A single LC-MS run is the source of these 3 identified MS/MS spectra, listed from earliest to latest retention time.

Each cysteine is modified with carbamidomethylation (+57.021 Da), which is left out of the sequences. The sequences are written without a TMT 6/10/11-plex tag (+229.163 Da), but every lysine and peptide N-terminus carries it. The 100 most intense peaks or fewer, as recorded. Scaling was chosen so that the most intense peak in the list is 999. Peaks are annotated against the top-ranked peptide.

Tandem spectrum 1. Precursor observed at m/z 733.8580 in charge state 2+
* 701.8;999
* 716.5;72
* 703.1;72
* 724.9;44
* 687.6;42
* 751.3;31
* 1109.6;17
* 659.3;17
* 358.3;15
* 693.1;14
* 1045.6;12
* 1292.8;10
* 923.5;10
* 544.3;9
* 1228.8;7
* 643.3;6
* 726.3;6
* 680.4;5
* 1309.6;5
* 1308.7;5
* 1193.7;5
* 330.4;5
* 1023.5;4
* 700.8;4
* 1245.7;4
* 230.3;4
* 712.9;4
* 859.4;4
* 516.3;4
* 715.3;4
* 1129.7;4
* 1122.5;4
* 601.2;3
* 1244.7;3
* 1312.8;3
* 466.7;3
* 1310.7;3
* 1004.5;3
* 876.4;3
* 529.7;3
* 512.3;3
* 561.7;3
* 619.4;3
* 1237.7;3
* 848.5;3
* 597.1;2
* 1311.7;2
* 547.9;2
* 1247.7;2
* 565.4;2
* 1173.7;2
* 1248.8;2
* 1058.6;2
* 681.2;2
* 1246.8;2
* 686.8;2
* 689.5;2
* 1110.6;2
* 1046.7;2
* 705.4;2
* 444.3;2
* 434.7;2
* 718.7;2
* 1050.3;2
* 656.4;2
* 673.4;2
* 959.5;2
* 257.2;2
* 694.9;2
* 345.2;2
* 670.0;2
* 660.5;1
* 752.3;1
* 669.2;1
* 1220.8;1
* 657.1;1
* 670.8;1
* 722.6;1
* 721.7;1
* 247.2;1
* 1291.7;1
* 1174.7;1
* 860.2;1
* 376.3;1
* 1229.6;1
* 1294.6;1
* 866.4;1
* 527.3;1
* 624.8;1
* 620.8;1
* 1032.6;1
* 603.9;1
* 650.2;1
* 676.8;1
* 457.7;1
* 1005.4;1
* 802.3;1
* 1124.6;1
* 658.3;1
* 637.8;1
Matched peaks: y6 751.3, b4 716.5, prec-H2O++ 724.9, y6 M+1 752.3
Putative peptide: QWGDCM[Oxidation]VAVR
Reliability: 90%
Chemical formula: C59[13C]4H100N17[15N]O18S2 | Intensity explained: 9%

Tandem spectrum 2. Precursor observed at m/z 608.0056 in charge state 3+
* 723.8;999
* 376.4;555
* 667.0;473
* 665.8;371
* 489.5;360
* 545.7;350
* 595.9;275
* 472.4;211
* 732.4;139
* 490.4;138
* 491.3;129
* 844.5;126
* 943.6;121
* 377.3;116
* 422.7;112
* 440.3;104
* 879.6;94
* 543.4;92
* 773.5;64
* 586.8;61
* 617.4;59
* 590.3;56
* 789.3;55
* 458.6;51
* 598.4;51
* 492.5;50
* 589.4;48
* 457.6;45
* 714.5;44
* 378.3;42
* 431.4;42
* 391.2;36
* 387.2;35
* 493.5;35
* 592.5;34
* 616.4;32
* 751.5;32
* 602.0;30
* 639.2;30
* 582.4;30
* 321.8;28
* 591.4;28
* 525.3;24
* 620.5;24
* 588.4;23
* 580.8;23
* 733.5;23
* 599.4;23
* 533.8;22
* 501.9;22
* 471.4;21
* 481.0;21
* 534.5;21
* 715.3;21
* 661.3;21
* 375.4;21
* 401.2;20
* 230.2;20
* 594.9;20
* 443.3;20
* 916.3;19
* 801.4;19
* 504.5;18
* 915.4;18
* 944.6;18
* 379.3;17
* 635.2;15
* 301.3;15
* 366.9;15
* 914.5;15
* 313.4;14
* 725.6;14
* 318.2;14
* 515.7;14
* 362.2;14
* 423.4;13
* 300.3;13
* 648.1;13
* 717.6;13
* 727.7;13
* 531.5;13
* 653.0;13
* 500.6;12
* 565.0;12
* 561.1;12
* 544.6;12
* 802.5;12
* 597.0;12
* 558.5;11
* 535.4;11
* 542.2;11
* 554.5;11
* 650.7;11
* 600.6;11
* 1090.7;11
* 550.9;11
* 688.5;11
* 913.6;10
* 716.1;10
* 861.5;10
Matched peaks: y1 376.4, y2 489.5, y3 617.4, y4 732.4, y5 879.6, y5++ 440.3, y7++ 525.3, b5 773.5, b6 844.5, b6++ 422.7, b7 943.6, b8++ 545.7, b11++ 723.8, y2-H2O 471.4, y4-H2O 714.5, b7++ or y2-NH3 472.4, y1 M+1 377.3, y2 M+1 490.4, y4 M+1 733.5, b7 M+1 944.6
Putative peptide: APFPMAVM[Oxidation]DQLK
Reliability: 99%
Chemical formula: C77[13C]8H138N16[15N]2O21S2 | Intensity explained: 55%

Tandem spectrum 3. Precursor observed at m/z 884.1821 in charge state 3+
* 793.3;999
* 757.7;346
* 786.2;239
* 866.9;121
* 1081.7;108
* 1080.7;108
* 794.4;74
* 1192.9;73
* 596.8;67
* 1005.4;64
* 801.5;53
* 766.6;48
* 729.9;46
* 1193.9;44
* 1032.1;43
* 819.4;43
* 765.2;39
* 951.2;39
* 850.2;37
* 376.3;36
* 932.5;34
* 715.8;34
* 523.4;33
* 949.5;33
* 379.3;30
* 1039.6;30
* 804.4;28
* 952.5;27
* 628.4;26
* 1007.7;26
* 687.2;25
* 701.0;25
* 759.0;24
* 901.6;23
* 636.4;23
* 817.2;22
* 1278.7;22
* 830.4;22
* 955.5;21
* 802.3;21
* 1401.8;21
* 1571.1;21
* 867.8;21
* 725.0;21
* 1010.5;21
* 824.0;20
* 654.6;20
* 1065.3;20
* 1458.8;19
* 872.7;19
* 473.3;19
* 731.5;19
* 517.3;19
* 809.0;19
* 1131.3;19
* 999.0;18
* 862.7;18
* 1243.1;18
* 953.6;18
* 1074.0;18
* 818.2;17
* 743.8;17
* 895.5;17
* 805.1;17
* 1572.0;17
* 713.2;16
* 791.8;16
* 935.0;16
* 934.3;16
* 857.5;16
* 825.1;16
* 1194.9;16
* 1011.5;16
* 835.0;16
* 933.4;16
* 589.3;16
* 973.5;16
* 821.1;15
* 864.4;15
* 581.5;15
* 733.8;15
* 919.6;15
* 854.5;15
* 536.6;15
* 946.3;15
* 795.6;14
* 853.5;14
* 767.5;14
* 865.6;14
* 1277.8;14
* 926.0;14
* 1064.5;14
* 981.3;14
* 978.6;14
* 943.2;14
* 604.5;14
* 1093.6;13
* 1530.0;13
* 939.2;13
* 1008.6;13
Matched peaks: y6 628.4, y12 1192.9, y12++ 596.8, y16 1571.1, y16++ 786.2, y17++ 850.2, b6 766.6, b7 952.5, b8 1080.7, b12++ 729.9, b17++ 955.5, y10-NH3 1007.7, b6 M+1 767.5, b7 M+1 953.6, y10-NH3 M+1 1008.6, y12 M+1 1193.9, y16 M+1 1572.0
Putative peptide: GVPVAIWQPPALPAEGPLPATALR
Reliability: 90%
Chemical formula: C122[13C]4H201N30[15N]O31 | Intensity explained: 20%

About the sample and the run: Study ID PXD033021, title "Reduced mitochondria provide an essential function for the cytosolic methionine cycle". Sample source (organism): Paratrimastix pyriformis. Recorded for this sample: material: cells; tmt channels: differential centrifugation subcellular fractions (LOPIT). Proteolysis was carried out with trypsin. The instrument in this experiment was Orbitrap Fusion; ions were fragmented by CID. Fragment m/z values are accurate only to about 0.5.